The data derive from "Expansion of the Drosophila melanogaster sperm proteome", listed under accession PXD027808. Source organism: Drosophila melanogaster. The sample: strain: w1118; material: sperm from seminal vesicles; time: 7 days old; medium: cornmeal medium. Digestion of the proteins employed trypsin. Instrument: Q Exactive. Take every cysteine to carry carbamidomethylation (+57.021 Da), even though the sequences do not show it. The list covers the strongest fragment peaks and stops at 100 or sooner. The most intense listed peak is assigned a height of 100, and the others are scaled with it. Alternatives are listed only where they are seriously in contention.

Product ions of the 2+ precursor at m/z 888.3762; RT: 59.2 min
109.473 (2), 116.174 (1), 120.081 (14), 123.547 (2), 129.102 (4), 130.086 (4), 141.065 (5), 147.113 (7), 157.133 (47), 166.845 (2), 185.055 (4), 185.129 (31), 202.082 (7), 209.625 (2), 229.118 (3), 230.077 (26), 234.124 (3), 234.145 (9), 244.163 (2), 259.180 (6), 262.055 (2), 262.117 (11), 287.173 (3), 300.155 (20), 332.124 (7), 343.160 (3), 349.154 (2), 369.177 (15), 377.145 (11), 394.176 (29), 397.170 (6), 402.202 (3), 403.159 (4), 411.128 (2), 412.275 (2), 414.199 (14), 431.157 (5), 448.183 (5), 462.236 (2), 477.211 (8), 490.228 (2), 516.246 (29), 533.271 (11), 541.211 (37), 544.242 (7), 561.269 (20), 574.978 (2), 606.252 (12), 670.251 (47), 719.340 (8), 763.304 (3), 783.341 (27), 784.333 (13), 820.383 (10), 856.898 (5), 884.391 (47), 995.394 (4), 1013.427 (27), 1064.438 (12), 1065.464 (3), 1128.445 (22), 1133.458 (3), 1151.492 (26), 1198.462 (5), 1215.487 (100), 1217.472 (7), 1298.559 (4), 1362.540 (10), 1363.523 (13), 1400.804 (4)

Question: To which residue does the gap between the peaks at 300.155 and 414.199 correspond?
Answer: Subtraction gives 114.044, which matches the residue mass of asparagine (N) (114.043).

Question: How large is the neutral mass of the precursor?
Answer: Using (m/z − 1.00728) × 2, the mass is 1774.738 Da.

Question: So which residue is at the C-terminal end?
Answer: Lysine, i.e. K.

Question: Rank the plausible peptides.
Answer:
  ALDNFSDETLEM[+15.9949]CSK, probability 99%

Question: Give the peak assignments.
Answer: 120.081 -> F immonium | 129.102 -> y1-H2O+ | 130.086 -> y1-NH3+ | 147.113 -> y1+ | 157.133 -> a2+ | 185.129 -> b2+ | 202.082 -> int. DN-CO | 229.118 -> int. LD | 230.077 -> int. DN | 234.124 -> int. NF-CO | 234.145 -> y2+ | 262.117 -> int. NF | 300.155 -> b3+ | 343.160 -> int. LDN | 377.145 -> y3-NH3+ | 394.176 -> y3+ | 397.170 -> b4-NH3+ | 414.199 -> b4+ | 477.211 -> y4-CH4SO+ | 490.228 -> int. LDNF | 533.271 -> a5+ | 541.211 -> y4+ | 544.242 -> b5-NH3+ | 561.269 -> b5+ | 606.252 -> y5-CH4SO+ | 670.251 -> y5+ | 719.340 -> y6-CH4SO+ | 783.341 -> y6+ | 820.383 -> y7-CH4SO+ | 884.391 -> y7+ | 1013.427 -> y8+ | 1128.445 -> y9+ | 1151.492 -> y10-CH4SO+ | 1198.462 -> y10-NH3+ | 1215.487 -> y10+ | 1298.559 -> y11-CH4SO+ | 1362.540 -> y11+

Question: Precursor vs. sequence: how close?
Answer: Since the calculated m/z is 888.3768, the error works out to -0.6 ppm.

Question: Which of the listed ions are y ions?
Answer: y1, y2, y3, y4, y5, y6, y7, y8, y9, y10 and y11.

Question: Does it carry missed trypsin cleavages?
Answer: None present.